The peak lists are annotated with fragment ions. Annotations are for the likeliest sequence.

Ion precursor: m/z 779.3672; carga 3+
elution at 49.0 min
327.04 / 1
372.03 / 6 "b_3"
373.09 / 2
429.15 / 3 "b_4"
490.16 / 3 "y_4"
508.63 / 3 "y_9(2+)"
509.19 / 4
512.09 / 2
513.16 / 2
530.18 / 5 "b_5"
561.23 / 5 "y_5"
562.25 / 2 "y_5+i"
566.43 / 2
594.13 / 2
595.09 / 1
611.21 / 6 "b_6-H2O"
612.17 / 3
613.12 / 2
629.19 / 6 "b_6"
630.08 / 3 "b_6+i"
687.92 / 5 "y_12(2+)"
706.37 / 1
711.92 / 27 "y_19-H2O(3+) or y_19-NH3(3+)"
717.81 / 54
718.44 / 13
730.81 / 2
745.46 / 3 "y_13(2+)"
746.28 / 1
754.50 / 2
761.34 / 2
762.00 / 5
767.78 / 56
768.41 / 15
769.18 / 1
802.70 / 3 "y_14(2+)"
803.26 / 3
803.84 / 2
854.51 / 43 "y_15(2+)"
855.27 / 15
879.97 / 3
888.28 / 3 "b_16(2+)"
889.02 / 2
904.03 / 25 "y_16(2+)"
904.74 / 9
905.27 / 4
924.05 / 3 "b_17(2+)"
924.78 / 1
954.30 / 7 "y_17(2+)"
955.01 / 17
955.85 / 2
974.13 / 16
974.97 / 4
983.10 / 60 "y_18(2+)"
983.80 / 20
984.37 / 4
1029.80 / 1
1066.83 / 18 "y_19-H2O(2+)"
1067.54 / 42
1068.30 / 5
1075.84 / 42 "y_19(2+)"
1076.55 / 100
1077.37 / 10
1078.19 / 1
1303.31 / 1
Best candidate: GQWGTVCDDGWDIKDVAVLCR 99%
Formula: C101H154N28O32S2
Monoisotopic mass: 2335.0725 Da
Precursor error: +3.1 ppm
Share of listed intensity explained: 39%
Cleavages seen: 11 of 20
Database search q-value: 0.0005
Order not shown by the fragments: G1-Q2, G10-D12, I13-V16, V18-R21

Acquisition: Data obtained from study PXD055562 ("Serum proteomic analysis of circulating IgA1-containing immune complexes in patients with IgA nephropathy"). Biological source: Homo sapiens. Recorded for this sample: material: blood serum; extract: IgA1 immune complex fraction. Enzyme used for proteolysis: trypsin. Mass spectrometer used: LTQ Orbitrap Velos. Fragment m/z values are accurate only to about 0.5.